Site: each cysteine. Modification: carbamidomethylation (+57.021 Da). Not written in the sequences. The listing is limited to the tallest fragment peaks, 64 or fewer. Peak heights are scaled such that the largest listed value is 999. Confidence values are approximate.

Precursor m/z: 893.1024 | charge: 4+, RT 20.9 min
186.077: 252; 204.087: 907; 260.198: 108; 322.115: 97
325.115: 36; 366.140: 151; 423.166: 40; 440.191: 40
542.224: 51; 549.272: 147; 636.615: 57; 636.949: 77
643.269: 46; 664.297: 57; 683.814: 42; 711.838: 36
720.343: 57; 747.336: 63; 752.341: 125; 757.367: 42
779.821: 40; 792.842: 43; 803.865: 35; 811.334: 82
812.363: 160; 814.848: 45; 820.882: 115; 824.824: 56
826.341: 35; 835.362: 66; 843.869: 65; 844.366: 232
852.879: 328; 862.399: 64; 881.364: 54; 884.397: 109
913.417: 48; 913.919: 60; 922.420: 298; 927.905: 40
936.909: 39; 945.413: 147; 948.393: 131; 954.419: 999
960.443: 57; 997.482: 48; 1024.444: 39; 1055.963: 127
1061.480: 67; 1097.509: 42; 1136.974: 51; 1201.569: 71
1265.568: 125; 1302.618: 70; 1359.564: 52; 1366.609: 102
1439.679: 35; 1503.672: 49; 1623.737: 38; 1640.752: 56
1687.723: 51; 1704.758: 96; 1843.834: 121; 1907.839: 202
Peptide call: SN[Glycan:HexNAc2Hex9]HTGFLHM[Oxidation]DCEIK, 0.90
Modifications: an N-glycan of composition HexNAc2Hex9 on N2 and oxidation on M9 | Molecular formula: C141H225N23O79S2 | Backbone bonds with an ion: 10 of 13 | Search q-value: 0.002 | Source protein: Inactive rhomboid protein 2 (RHBDF2, Q6PJF5) | Residues: 583-596 | Species: Homo sapiens | Neutral mass: 3568.380 Da
Matched peaks: HexNAc-H2O at 186.077, HexNAc at 204.087, y2 at 260.198, b3-NH3 at 322.115, HexHexNAc at 366.140, b4-NH3 at 423.166, b4 at 440.191, y4 at 549.272, Y1^3 at 636.615, Y1^3 iso1 at 636.949, y5 at 664.297, y11^2 at 683.814, y12-CH4SO^2 at 720.343, y6-CH4SO at 747.336, y12^2 at 752.341, b7 at 757.367, b13^2 at 779.821, y6 at 811.334, Y0^2 at 852.879, y7-CH4SO at 884.397, y7 at 948.393, Y1^2 at 954.419, y8-CH4SO at 997.482, b9-NH3 at 1024.444, Y2^2 at 1055.963, y8 at 1061.480, Y3^2 at 1136.974, y10-CH4SO at 1201.569, y10 at 1265.568, y11-CH4SO at 1302.618, y11 at 1366.609, y12-CH4SO at 1439.679, y12 at 1503.672, Y0 at 1704.758, Y1 at 1907.839

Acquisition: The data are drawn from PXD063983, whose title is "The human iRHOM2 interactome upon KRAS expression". Sample from Homo sapiens. Recorded for this sample: material: cells (anti-HA immunoprecipitate); genotype: HA-iRhom2 wild type; treatment: KRAS G12V expression; medium: DMEM high glucose with 10% FBS; extract: anti-HA pull-down, on-bead tryptic digest. The digest was prepared with trypsin. The instrument in this experiment was Q Exactive; ions were fragmented by HCD.